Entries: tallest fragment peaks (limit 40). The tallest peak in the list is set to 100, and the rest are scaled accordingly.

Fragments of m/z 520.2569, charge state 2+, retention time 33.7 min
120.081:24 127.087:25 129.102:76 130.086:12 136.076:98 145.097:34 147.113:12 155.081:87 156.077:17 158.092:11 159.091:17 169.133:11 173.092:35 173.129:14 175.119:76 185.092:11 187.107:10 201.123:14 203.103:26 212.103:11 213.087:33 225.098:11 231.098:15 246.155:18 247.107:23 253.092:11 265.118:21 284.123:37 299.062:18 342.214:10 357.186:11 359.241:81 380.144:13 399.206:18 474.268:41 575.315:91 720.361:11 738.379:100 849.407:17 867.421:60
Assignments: y1 = 175.119, y2 = 246.155, y3 = 359.241, y4 = 474.268, y5 = 575.315, y6 = 738.379, y7 = 867.421, b2 = 173.092, y1-NH3 = 158.092, y3-NH3 = 342.214, y6-H2O = 720.361, y7-H2O = 849.407, b2-H2O = 155.081, b3-H2O = 284.123, a2 = 145.097, int TE-CO = 203.103, int TE-H2O = 213.087, int TE = 231.098, int YT-H2O = 247.107, int YT = 265.118, int YTD = 380.144, Imm-Y = 136.076
ID: ATEYTDLAR
Confidence: 0.99
Formula: C44H70N12O17
Error: +1.0 ppm
Explained intensity: 74%
Bond coverage: 7 of 8
Residues whose order the peaks leave open: A1-T2

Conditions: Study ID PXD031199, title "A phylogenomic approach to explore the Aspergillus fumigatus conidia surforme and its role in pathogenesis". Experimental condition: material: conidial surface peptides (trypsin shaving); medium: potato dextrose agar. Proteins were subjected to digestion with trypsin. The measurements were made on Q Exactive HF.